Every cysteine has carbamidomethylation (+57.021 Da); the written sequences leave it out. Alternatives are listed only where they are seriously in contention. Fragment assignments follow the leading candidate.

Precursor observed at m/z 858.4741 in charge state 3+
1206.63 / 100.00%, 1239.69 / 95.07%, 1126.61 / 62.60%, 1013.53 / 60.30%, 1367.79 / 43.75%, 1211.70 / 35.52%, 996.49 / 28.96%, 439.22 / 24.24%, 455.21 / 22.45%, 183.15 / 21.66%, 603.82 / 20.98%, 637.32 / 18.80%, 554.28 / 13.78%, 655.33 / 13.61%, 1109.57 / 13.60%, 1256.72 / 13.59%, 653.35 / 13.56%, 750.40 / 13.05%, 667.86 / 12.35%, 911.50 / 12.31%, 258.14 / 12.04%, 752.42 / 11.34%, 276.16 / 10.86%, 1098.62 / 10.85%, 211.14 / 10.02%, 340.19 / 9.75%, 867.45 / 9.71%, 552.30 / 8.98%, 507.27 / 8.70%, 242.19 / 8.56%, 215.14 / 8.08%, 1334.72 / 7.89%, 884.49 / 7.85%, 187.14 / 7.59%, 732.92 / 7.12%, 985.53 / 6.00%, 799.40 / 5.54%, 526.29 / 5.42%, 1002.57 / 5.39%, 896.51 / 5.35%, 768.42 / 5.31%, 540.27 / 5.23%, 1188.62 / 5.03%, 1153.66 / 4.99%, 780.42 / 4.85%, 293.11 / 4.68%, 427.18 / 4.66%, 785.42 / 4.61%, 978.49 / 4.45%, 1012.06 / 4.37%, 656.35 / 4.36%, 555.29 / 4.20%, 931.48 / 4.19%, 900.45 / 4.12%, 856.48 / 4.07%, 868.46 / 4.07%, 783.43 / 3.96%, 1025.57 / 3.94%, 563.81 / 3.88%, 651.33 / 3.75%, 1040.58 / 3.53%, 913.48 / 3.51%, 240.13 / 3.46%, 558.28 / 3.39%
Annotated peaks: 183.15 -> internal PI-CO | 187.14 -> a2 | 211.14 -> internal PI | 215.14 -> b2 | 242.19 -> internal LK | 258.14 -> y2-H2O | 276.16 -> y2 | 293.11 -> internal YE | 340.19 -> internal PIE | 439.22 -> y3 | 455.21 -> internal PIED | 507.27 -> b9^2 | 552.30 -> y4 | 554.28 -> internal PIEDV | 555.29 -> y9^2 | 563.81 -> b10^2 | 603.82 -> y10^2 | 653.35 -> y5 | 655.33 -> internal PIEDVT | 667.86 -> y11^2 | 732.92 -> b13^2 | 752.42 -> y6 | 785.42 -> b7 | 867.45 -> y7 | 884.49 -> b8 | 911.50 -> b16^2 | 978.49 -> y8-H2O | 985.53 -> a9 | 996.49 -> y8 | 1013.53 -> b9 | 1098.62 -> a10 | 1109.57 -> y9 | 1126.61 -> b10 | 1188.62 -> y10-H2O | 1206.63 -> y10 | 1211.70 -> a11 | 1239.69 -> b11 | 1334.72 -> y11 | 1367.79 -> b12
Candidates:
#1 LTLGDREVELLKPIEDVTIYEK (firm, 99%)
PTMs: none
Calculated monoisotopic mass: 2572.4000 Da
Bond coverage: 15 of 21
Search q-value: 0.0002

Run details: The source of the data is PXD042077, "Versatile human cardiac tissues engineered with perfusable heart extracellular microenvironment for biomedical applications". Sampled organism(s): Sus scrofa domesticus. The sample: material: decellularized heart extracellular matrix hydrogel. Enzyme: trypsin. The instrument in this experiment was Q Exactive HF; ions were fragmented by HCD.